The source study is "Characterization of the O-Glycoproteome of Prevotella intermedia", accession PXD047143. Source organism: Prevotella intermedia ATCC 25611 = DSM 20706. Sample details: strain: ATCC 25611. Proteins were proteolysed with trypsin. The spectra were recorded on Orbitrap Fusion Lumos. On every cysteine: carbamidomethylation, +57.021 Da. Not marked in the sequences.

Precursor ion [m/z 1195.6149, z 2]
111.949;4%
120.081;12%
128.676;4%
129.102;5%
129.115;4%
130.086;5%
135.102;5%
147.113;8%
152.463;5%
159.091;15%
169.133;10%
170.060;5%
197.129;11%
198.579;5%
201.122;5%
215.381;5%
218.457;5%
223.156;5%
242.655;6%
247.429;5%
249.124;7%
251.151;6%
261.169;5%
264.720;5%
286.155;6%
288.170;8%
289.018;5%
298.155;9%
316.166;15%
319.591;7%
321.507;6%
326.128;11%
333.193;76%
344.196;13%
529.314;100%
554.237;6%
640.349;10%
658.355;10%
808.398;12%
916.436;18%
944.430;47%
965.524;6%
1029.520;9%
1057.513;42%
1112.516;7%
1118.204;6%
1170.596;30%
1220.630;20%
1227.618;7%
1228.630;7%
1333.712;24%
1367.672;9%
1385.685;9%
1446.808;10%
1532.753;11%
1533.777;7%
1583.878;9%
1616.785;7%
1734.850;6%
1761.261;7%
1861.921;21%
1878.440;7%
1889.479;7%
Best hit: ITFAADGMHIIGSAFTVEPVWK
Confidence: almost certain, 99%
Formula: C112H168N26O30S
Error: +0.5 ppm
Share of listed intensity explained: 77%
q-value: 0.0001
Peak annotations: 120.08 = immonium F | 129.10 = y1-H2O | 130.09 = y1-NH3 | 147.11 = y1 | 159.09 = immonium W | 197.13 = b2-H2O | 201.12 = int. TV | 223.16 = int. HI-CO | 249.12 = int. TF | 251.15 = int. HI | 286.16 = int. VW | 316.17 = y2-NH3 | 326.13 = int. GMH | 333.19 = y2 | 344.20 = b3-H2O | 529.31 = y4 | 640.35 = y5-H2O | 658.36 = y5 | 808.40 = b16-H2O^2+ | 916.44 = a9 | 944.43 = b9 | 1029.52 = b20^2+ | 1057.51 = b10 | 1170.60 = b11 | 1220.63 = y11 | 1227.62 = b12 | 1228.63 = b12 13C | 1333.71 = y12 | 1367.67 = b14-H2O | 1385.69 = b14 | 1446.81 = y13 | 1532.75 = b15 | 1861.92 = b18